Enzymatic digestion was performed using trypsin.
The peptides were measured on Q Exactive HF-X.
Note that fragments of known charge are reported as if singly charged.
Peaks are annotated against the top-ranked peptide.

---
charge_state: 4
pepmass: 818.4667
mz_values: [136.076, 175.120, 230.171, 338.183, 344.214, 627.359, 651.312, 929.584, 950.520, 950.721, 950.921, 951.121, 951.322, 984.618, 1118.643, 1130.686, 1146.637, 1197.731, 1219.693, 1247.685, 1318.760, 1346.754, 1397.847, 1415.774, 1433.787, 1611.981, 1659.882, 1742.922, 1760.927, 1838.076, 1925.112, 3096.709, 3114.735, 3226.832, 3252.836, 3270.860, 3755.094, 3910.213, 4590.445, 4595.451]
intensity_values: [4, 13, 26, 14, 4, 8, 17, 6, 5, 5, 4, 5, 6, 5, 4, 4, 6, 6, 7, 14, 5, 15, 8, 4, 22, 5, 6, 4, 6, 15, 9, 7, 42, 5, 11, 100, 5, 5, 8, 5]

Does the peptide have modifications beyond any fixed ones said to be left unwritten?
Yes, as follows: a TMT 6/10/11-plex tag on the N-terminus, a TMT 6/10/11-plex tag on K3, carbamidomethylation on C6 and a TMT 6/10/11-plex tag on K18.

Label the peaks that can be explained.
y1 (175.120); cleaved tag (230.171); b1 (344.214); y6 (627.359); b4 (929.584); y7 (984.618); a6 (1118.643); b6 (1146.637); y9 (1197.731); a7 (1219.693); b7 (1247.685); a8 (1318.760); b8 (1346.754); y11 (1397.847); b9-H2O (1415.774); b9 (1433.787); y13 (1611.981); b11 (1659.882); b12-H2O (1742.922); b12 (1760.927); y15 (1838.076); y16 (1925.112); precursor (3270.860)

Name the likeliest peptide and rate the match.
#1 [+229.1629]-NVK[+229.1629]EGC[+57.0215]TVSPETISLNVK[+229.1629]GPGLQR - secure, 99%

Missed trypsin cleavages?
Yes, 2: after K3 and K18.

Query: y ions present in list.
y1, y6, y7, y9, y11, y13, y15 and y16.

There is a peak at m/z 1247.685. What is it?
The signal at m/z 1247.685 is annotated b7: the first 7 residues (NVKEGCT), charge 1+.